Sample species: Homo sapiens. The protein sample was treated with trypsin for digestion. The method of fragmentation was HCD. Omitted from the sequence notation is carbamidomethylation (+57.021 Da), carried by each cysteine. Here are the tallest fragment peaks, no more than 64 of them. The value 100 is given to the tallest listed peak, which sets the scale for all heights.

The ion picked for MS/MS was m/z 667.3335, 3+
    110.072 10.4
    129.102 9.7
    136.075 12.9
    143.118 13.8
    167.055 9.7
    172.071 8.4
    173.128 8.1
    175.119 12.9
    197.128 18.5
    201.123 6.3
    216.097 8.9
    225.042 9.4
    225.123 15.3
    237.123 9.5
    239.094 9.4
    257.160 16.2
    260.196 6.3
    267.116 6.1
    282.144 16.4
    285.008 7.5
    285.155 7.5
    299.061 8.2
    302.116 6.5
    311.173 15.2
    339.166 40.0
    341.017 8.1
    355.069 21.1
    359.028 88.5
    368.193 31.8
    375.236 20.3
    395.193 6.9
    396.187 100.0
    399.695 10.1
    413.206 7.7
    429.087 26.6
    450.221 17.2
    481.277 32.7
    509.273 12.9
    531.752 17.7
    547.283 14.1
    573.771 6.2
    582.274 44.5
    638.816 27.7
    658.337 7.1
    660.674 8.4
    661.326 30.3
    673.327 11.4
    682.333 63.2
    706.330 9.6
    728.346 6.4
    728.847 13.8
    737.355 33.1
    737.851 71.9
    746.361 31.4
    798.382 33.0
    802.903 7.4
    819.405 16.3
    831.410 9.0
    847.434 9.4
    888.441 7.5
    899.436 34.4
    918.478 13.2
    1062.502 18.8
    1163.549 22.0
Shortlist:
#1 [-17.0265]-QIGGGIQSITYTHNGDISR (99%)
Mods: cyclisation to pyroglutamate on the N-terminus; Formula: C85H134N26O30; Mass error: +1.4 ppm; From protein: DNA-directed RNA polymerase, mitochondrial (POLRMT, O00411); Protein's organism: Homo sapiens; Order taken from the database: Q1-I2, G15-D16, I17-S18
Ions assigned: y1 (175.119); y3 (375.236); y5 (547.283); y6 (661.326); y7 (798.382); y7++ (399.695); y8 (899.436); y8++ (450.221); y9 (1062.502); y9++ (531.752); y10 (1163.549); y10++ (582.274); y11++ (638.816); y12++ (682.333); y13++ (746.361); y14++ (802.903); y15++ (831.410); y17++ (888.441); b2 (225.123); b3 (282.144); b4 (339.166); b5 (396.187); b6 (509.273); y4-NH3++ (237.123); y12-H2O++ (673.327); y13-H2O++ (737.355); y13-NH3++ (737.851); a2 (197.128); a4 (311.173); a5 (368.193); a6 (481.277); internal-NG (172.071); internal-SI-CO (173.128); internal-SI (201.123); internal-QS (216.097); internal-IGGG (285.155); imm(H) (110.072); imm(Y) (136.075)